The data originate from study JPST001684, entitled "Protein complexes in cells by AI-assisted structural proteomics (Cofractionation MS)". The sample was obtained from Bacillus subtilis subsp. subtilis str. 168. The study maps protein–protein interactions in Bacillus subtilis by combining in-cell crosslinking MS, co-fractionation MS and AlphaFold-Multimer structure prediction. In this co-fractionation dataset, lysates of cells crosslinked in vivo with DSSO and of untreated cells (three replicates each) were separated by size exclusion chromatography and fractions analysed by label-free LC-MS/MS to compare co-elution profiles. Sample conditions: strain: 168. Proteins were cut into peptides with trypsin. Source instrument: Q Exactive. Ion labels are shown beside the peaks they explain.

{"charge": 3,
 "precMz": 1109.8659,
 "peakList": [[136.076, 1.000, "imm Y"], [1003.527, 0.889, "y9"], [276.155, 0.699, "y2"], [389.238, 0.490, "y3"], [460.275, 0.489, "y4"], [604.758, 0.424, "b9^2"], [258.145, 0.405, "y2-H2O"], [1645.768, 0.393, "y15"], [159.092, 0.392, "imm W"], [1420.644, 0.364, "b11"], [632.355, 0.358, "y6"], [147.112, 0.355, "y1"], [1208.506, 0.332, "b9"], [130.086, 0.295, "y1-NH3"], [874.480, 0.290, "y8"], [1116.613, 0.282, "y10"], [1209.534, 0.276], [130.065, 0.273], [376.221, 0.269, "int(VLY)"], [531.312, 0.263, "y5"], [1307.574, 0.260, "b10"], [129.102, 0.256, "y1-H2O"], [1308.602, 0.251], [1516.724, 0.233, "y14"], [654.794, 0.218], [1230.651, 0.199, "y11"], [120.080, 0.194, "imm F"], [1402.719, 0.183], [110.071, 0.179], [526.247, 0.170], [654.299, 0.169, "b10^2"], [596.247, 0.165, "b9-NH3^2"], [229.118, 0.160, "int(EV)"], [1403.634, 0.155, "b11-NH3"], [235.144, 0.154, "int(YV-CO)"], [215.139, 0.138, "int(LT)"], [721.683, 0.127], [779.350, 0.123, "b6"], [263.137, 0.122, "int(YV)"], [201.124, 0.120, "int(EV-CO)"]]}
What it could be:
  QRFEAM[+15.9949]NWEVLYVEDGNNIEELTAAIEK | confident
Mods: oxidation on M6 | Intensity explained: 86% | Taxon: Bacillus subtilis | Measured neutral mass: 3326.576 Da | Stretches of unproven order: Q1-M6, N7-E9, Y12-V13, D15-N17, E21-L22